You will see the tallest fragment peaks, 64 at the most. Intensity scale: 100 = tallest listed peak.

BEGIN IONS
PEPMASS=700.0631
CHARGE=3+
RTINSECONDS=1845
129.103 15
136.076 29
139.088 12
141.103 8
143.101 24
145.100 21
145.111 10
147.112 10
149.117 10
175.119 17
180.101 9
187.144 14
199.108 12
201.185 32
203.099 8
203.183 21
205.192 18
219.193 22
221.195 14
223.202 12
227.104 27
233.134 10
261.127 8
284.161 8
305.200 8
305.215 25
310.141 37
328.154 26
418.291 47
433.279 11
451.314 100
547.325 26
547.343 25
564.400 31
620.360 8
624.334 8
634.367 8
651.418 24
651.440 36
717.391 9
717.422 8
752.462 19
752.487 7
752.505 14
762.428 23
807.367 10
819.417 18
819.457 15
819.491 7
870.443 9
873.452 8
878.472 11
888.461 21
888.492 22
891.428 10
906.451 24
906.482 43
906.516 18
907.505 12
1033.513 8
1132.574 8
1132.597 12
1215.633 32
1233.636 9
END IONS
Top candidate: (itraq8)-IESQGSPETLTSLK(itraq8), firm, 99%
PTMs: an iTRAQ 8-plex tag on the N-terminus and an iTRAQ 8-plex tag on K14
Chemical formula: C77[13C]14H156N22[15N]2O31
Theoretical neutral mass: 2097.1779 Da
Bonds covered: 12 of 13
Source protein: Very-long-chain (3R)-3-hydroxyacyl-CoA dehydratase (HACD3, A0ABI7Y8X5)
Protein positions: 133-146
Neutral mass: 2097.167 Da
Order taken from the database: P7-E8
Explained peaks: b1 = 418.29 | y5(2+) = 433.28 | y1 = 451.31 | b2 = 547.34 | y2 = 564.40 | b3 = 634.37 | y3 = 651.44 | y4 = 752.49 | b4 = 762.43 | b5 = 819.46 | b6-H2O = 888.46 | b6 = 906.48 | b8 = 1132.57 | b9-H2O = 1215.63 | b9 = 1233.64

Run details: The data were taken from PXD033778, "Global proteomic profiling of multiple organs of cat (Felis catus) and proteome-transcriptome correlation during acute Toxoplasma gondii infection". The sample derives from Felis catus. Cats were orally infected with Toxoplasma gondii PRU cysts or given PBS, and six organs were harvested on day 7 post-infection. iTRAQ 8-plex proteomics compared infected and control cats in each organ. Recorded for this sample: time: 7 days post-infection. Protease used: trypsin. Tandem mass spectra were obtained on TripleTOF 5600.